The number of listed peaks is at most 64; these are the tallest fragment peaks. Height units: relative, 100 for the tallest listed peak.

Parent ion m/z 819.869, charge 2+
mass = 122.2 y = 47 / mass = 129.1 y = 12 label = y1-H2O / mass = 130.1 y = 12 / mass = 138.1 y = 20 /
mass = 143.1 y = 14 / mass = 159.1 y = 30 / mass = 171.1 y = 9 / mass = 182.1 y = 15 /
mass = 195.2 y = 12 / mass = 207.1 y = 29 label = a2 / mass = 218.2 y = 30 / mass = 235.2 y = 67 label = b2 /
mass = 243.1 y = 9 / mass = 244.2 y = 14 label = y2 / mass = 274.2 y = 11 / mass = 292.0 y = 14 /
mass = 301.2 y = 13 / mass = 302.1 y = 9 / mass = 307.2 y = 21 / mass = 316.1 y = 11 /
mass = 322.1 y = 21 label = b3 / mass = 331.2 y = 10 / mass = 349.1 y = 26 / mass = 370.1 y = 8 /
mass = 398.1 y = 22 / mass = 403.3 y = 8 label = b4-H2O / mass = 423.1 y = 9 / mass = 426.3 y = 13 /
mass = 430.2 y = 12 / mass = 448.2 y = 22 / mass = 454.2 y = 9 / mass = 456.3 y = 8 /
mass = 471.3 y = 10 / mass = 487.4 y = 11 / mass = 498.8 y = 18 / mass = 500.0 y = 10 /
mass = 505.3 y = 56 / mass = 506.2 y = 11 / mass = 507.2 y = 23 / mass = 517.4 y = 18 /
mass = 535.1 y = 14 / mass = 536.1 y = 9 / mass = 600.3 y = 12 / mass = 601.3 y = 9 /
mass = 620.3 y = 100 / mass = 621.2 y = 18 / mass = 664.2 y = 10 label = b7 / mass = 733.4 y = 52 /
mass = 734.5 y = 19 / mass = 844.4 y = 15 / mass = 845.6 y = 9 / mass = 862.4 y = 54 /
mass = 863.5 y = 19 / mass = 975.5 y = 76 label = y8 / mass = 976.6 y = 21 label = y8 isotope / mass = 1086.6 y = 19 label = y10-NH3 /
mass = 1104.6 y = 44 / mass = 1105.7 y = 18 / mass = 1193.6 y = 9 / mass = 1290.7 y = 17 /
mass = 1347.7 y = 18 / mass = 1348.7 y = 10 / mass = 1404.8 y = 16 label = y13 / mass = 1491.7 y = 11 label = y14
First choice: M(+15.99)SSVDGAQIDM(+15.99)EVPK
ID confidence: 90%
Other contenders: M(+15.99)SSVDGAIQDM(+15.99)EVPK (confidence 10%)
Two adjacent residues could be the other way round.
PTMs: oxidation on M1 and oxidation on M11
Theoretical neutral mass: 1637.7277 Da
Cleavages seen: 5 of 14
Observed mass: 1637.723 Da

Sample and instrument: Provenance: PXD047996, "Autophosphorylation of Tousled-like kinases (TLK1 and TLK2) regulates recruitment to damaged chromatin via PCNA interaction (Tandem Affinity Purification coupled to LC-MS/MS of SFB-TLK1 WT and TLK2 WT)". Organism(s): Homo sapiens. Experimental condition: strain: HEK293T; material: cell lysate, soluble fraction; genotype: overexpression of SFB-tagged TLK1 wild type; treatment: bait SFB-TLK1; time: 24 hours after transfection; medium: DMEM with 10% fetal bovine serum; extract: tandem affinity purification (streptavidin, S-protein). Acquired on Orbitrap Fusion. Fragments were measured at unit resolution, so match them within 0.5 m/z.